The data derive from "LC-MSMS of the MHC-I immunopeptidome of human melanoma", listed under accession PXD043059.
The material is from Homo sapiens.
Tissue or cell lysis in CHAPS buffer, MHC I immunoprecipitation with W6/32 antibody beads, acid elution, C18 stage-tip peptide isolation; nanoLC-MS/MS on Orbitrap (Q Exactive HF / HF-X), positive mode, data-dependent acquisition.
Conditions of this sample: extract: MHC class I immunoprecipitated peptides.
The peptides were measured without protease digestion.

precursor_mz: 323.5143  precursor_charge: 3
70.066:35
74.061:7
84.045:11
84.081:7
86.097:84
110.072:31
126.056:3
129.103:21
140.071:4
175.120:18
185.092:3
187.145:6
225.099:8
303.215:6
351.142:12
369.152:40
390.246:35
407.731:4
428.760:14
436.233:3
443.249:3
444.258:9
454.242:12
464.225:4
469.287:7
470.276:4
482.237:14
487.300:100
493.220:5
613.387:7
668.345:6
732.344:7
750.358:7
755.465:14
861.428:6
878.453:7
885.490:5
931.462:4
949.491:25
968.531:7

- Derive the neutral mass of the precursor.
  Take the m/z, subtract 1.00728, multiply what remains by 3, and you get 967.521 Da.

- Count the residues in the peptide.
  The peptide is 9 residues long.

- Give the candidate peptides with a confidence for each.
  HSSGLPSKR
Est. probability: 99%
Lower-ranked matches: none in contention

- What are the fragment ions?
  487.300: y4, 86.097: imm. L/I, 369.152: b4, 390.246: y3, 70.066: imm. P, 110.072: imm. H, 175.120: y1, 482.237: b5, 351.142: b4-H2O, 454.242: a5, 225.099: b2, 84.081: imm. K-NH3, 968.531: prec, 469.287: y4-H2O, 303.215: y2, 464.225: b5-H2O, 470.276: y4-NH3, 185.092: internal PS

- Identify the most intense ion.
  m/z 487.300, ion y4, the last 4 residues (PSKR), charge 1+.

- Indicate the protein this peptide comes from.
  Suppressor of cytokine signaling 4 (SOCS4, Q8WXH5), residues 112 to 120.

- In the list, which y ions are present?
  y1, y2, y3 and y4.